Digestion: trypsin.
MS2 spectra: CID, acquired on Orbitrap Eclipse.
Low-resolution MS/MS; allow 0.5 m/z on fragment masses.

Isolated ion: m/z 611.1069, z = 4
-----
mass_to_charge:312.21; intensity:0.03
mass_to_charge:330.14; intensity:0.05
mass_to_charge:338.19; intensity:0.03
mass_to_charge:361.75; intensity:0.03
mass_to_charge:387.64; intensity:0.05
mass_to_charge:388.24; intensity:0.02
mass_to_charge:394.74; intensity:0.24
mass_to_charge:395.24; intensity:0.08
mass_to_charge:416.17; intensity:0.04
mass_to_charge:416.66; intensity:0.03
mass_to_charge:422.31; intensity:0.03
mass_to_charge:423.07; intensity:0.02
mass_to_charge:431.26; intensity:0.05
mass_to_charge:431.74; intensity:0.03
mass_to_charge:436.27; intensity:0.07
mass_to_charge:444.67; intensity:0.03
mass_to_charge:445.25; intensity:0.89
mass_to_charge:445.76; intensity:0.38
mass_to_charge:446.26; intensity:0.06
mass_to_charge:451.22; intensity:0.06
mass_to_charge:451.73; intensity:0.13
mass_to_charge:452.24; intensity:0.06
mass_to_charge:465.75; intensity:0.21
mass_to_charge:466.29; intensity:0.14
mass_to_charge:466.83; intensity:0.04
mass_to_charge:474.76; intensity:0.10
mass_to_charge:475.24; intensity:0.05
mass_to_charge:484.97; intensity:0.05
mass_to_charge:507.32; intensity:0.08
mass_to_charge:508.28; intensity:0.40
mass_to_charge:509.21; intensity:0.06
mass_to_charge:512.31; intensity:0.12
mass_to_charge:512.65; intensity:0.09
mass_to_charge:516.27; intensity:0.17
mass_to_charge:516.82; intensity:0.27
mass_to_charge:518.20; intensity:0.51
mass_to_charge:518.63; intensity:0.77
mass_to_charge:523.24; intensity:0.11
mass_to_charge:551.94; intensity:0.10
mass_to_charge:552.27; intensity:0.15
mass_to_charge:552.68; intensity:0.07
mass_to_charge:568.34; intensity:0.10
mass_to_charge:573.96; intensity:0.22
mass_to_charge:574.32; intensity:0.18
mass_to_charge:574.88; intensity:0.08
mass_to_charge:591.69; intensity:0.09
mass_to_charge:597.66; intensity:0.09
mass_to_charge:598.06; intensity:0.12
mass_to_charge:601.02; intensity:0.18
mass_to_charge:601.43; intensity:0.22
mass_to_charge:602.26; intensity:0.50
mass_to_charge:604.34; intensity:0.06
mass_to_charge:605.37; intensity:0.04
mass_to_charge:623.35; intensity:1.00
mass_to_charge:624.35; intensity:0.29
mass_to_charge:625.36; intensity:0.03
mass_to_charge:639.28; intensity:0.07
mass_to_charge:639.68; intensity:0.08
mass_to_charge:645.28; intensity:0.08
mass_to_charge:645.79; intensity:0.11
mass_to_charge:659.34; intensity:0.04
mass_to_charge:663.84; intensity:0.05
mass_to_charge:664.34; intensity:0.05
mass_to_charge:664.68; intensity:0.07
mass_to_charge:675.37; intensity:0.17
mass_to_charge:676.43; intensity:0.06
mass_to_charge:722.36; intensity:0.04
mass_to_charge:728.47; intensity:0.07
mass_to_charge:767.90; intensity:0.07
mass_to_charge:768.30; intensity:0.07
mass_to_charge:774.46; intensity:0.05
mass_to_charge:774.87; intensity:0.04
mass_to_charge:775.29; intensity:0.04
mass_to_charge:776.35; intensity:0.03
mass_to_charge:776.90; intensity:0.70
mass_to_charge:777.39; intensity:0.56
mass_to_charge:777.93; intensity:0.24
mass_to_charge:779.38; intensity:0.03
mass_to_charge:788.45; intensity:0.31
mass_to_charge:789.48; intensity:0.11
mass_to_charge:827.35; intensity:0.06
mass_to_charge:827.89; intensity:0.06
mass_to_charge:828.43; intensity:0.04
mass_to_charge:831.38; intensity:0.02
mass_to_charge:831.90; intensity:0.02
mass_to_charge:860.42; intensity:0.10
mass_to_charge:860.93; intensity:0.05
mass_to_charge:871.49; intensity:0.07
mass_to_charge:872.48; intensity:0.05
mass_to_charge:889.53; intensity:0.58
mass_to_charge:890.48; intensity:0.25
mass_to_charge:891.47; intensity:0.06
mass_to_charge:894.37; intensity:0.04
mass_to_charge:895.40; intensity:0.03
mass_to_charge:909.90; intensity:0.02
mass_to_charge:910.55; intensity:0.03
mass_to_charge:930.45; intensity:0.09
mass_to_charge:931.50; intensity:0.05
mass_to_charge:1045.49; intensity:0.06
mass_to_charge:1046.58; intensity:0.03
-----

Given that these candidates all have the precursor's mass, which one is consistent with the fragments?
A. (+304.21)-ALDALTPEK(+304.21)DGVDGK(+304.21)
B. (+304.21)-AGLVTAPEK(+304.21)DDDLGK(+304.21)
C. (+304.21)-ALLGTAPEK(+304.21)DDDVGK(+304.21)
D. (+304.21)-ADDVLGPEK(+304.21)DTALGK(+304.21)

Option A. Matched b and y ion counts: 22 for A, 5 for B, 8 for C and 5 for D.

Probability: 99%
Peaks accounted for:
  445.25 b6^2+
  451.22 y1
  508.28 y2
  509.21 y2 M+1
  518.63 y9^3+
  552.27 y10^3+
  604.34 b3
  623.35 y3
  624.35 y3 M+1
  663.84 y7^2+
  675.37 b4
  676.43 b4 M+1
  722.36 y4
  728.47 y8^2+
  774.46 b9^2+
  776.90 y9^2+
  779.38 y5
  788.45 b5
  789.48 b5 M+1
  860.42 b11^2+
  871.49 b6-18
  872.48 b6-18 M+1
  889.53 b6
  890.48 b6 M+1
  894.37 y6